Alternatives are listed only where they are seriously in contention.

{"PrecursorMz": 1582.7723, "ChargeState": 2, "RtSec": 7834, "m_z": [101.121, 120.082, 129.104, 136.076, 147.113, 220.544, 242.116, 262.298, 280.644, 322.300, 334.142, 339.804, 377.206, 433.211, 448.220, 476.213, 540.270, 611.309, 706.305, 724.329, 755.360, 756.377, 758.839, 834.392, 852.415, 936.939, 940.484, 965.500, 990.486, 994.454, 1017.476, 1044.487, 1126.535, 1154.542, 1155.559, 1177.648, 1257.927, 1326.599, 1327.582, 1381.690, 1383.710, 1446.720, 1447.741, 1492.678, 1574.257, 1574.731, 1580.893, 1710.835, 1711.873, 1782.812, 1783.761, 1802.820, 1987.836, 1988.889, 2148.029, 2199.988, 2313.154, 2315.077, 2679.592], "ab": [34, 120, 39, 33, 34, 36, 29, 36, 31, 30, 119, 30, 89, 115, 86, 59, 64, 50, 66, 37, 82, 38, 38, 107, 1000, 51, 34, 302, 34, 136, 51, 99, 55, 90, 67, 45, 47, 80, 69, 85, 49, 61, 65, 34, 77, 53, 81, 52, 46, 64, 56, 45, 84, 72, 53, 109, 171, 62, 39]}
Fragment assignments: 120.08 is imm F, 129.10 is y1-H2O+, 136.08 is imm Y, 147.11 is y1+, 242.12 is internal PGS, 334.14 is b3+, 377.21 is y3+, 433.21 is b4+, 448.22 is internal VYQG, 540.27 is y4+, 611.31 is y5+, 755.36 is y7+, 834.39 is y8-H2O+, 852.42 is y8+, 936.94 is b18++, 965.50 is y9+, 994.45 is b19++, 1017.48 is b9+, 1154.54 is b10+, 1177.65 is y11+, 1326.60 is b12+, 1574.26 is parent-NH3++, 2313.15 is b22+
Assignment: DAFVVYQGHHGDLGASFADVILPGSAYTEK (highly likely)
Modified residues: none
Precursor mass error: +1.6 ppm
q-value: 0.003
From protein: NADH-ubiquinone oxidoreductase 78 kDa subunit, mitochondrial (CAALFM_CR10140WA, A0A1D8PU51)
Protein positions: 552-581
Organism: Candida albicans
Observed mass: 3163.530 Da
Stretches of unproven order: D1-F3, V5-H9, G11-D12, L13-A18, V20-I21, G24-S25, T28-E29

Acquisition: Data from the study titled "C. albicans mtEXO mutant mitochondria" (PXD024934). The sample was prepared from Candida albicans. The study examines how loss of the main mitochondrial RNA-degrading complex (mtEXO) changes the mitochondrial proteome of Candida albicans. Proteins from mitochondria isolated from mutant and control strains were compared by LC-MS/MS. The proteins were cleaved with trypsin. For these measurements the instrument was LTQ Orbitrap Elite and fragmentation was done by HCD.